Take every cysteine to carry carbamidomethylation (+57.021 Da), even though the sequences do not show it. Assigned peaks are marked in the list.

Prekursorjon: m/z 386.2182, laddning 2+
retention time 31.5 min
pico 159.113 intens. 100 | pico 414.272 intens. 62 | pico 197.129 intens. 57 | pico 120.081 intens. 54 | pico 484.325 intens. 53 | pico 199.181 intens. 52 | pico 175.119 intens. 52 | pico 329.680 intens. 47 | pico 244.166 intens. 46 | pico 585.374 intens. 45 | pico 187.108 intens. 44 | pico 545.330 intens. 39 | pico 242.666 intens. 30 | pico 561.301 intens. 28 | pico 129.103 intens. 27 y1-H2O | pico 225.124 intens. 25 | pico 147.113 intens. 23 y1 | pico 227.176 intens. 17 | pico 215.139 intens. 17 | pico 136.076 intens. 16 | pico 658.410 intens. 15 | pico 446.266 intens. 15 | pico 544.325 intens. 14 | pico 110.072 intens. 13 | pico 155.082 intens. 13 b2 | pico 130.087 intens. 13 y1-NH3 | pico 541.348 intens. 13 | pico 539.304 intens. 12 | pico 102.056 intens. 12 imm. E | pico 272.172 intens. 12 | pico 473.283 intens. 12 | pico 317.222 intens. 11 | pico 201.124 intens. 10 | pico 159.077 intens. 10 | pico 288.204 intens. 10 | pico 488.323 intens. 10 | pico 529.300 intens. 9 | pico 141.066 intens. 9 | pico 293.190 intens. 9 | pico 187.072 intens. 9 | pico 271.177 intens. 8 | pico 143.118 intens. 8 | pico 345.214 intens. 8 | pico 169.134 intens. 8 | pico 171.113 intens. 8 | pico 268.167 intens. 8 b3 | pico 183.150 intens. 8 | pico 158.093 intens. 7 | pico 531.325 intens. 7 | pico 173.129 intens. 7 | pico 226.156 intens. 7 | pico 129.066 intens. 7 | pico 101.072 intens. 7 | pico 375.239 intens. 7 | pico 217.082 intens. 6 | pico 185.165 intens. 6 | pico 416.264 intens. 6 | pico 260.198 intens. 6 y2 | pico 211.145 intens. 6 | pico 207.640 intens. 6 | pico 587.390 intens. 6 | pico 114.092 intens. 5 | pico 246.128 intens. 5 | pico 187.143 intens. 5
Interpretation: PGLEDLK (0.35); IEDLPGK (0.20)

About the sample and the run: Species of origin: Homo sapiens. Experimental condition: strain: SK-MEL-103; material: cells; treatment: bait: empty vector (FLAG-S); extract: tandem affinity purification (anti-FLAG then S-protein). Enzyme used for proteolysis: trypsin. Instrument: Q Exactive (fragmentation by HCD).